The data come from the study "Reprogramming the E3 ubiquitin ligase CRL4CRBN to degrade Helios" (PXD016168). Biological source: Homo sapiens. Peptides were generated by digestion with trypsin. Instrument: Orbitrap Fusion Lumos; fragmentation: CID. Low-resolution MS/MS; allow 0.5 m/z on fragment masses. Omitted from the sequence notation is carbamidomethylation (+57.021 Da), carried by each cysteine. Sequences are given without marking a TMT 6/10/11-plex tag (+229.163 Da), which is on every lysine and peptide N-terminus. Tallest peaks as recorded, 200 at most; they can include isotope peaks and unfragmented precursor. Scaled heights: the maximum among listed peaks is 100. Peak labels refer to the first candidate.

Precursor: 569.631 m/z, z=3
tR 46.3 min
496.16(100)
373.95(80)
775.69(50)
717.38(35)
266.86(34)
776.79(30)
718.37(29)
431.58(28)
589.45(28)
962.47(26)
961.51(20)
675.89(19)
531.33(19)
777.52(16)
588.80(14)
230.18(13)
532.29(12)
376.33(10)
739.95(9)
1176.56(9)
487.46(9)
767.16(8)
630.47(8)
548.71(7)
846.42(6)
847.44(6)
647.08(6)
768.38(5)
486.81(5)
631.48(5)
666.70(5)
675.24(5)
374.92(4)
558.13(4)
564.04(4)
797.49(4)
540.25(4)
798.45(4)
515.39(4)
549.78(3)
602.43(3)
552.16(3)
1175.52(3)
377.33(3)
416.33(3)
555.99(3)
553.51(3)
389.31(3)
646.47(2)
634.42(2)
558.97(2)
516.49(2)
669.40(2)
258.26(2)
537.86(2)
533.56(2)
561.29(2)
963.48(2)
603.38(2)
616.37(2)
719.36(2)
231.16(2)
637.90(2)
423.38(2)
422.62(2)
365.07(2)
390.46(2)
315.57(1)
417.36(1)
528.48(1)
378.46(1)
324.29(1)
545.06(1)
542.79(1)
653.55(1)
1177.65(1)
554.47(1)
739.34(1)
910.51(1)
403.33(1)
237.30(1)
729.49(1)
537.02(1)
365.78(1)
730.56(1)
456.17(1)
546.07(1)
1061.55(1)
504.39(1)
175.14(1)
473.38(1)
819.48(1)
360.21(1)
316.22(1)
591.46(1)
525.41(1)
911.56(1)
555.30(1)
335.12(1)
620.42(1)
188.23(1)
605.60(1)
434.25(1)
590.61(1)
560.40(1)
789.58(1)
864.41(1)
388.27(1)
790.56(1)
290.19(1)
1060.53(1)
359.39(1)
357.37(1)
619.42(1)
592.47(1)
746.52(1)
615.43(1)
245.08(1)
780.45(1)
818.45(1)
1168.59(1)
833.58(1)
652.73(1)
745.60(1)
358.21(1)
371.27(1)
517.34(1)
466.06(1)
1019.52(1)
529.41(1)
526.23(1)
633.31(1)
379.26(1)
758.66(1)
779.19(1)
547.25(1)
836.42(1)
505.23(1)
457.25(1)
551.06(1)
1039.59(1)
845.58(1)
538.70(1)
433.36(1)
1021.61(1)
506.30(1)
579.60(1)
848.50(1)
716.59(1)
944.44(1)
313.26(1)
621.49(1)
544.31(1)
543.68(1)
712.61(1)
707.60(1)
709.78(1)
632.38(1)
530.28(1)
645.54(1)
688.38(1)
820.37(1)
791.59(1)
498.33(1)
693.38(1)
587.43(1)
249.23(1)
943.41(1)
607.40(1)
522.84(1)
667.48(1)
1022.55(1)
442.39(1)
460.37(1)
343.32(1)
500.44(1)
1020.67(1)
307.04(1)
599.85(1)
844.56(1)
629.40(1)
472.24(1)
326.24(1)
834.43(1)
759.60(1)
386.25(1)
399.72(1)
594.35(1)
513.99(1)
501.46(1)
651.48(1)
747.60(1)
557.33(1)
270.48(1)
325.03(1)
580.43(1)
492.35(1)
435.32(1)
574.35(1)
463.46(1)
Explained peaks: 376.33 = y_1 +K, 266.86 = y_2^2+ +R, 373.95 = y_4^2+ +VD, 496.16 = y_6^2+ +ED, 553.51 = y_7^2+ +D, 1176.56 = y_8 +A, 646.47 = y_9^2+ +D, 416.33 = b_1 +W, 531.33 = b_2 +D, 602.43 = b_3 +A, 717.38 = b_4 +D, 846.42 = b_5 +E, 961.51 = b_6 +D, 1175.52 = b_8 +VD, 515.39 = y_2-NH3, 630.47 = y_3-NH3, 486.81 = y_6-H2O^2+, 431.58 = y_5^2+ or y_9^3+, 377.33 = y_1 isotope, 1177.65 = y_8 isotope
First choice: WDADEDVDRK - 0.99
Protein: Glucose-induced degradation protein 4 homolog (GID4, Q8IVV7)
Residues: 191-200
Organism: Homo sapiens